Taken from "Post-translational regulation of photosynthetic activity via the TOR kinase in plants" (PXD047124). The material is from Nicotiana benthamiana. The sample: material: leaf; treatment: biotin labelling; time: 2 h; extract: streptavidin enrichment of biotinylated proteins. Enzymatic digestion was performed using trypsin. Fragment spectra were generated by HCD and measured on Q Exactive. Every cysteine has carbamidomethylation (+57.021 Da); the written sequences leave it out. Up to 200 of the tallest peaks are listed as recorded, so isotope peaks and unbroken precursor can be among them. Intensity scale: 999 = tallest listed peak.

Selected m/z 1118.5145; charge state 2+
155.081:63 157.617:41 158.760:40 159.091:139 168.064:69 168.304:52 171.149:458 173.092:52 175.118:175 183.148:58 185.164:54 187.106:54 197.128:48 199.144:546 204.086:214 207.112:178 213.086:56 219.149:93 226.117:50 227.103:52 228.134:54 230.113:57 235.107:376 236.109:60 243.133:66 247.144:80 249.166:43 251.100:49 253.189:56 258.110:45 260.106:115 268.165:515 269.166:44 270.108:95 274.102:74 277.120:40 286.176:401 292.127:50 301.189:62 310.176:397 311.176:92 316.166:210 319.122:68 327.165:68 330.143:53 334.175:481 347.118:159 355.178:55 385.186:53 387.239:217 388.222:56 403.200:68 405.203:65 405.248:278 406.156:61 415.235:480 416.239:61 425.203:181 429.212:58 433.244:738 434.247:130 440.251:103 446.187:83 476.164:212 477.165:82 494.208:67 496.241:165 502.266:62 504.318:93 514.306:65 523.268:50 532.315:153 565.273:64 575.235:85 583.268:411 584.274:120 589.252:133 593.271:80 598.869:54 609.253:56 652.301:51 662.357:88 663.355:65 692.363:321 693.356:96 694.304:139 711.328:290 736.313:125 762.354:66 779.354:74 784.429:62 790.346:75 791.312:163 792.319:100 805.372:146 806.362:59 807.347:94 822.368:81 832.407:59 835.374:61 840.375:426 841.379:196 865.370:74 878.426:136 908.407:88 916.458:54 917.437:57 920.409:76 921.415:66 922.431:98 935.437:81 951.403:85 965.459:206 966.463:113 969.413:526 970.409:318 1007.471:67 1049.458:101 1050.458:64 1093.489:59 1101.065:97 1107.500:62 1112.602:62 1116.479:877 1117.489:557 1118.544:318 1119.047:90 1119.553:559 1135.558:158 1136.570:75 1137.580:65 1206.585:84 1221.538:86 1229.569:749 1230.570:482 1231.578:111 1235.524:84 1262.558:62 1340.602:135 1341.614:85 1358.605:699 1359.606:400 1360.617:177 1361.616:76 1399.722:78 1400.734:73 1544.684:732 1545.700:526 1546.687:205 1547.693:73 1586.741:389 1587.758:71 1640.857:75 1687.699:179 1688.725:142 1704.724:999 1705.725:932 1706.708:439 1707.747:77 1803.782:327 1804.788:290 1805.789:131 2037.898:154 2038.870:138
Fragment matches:
- 310.176: y2 +YK
- 425.203: y3 +D
- 496.241: y4 +A
- 583.268: y5 +S
- 711.328: y6 +Q
- 840.375: y7 +E
- 969.413: y8 +E
- 1116.479: y9 +F
- 1229.569: y10 +L
- 1358.605: y11 +E
- 1544.684: y12 +W
- 1704.724: y13 +C
- 1803.782: y14 +V
- 2037.898: y16 +SF
- 199.144: b2 +VV
- 286.176: b3 +S
- 433.244: b4 +F
- 532.315: b5 +V
- 878.426: b7 +CW
- 1007.471: b8 +E
- 694.304: y6-17
- 822.368: y7-18
- 951.403: y8-18
- 1340.602: y11-18
- 1687.699: y13-17
- 268.165: b3-18
- 415.235: b4-18
- 514.306: b5-18
- 171.149: a2
- 405.248: a4
- 504.318: a5
- 187.106: int. VS
- 207.112: int. SF-28
- 219.149: int. FV-28
- 230.113: int. EQ-28
- 235.107: int. SF
- 243.133: int. EL
- 247.144: int. FV
- 258.110: int. EQ
- 260.106: int. VC
- 274.102: int. SAD
- 277.120: int. FE
- 316.166: int. VSF-18
- 319.122: int. CW-28
- 334.175: int. VSF
- 347.118: int. CW
- 429.212: int. WEL
- 446.187: int. VCW
- 494.208: int. SFVC
- 159.091: Imm-W
- 236.109: int. SF iso1
- 269.166: b3-18 iso1
- 311.176: y2 iso1
- 416.239: b4-18 iso1
- 434.247: b4 iso1
- 584.274: y5 iso1
- 841.379: y7 iso1
- 970.409: y8 iso1
- 1117.489: y9 iso1
- 1230.570: y10 iso1
- 1231.578: y10 iso2
- 1341.614: y11-18 iso1
- 1359.606: y11 iso1
- 1360.617: y11 iso2
- 1361.616: y11 iso3
- 1545.700: y12 iso1
- 1705.725: y13 iso1
- 1804.788: y14 iso1
- 1805.789: y14 iso2
Hits:
1) VVSFVCWELFEEQSADYK - 99%
Modified residues: only the fixed ones; Explained intensity: 66%; Cleavages seen: 15 of 17; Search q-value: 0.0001; Residues the ladder does not order: Y17-K18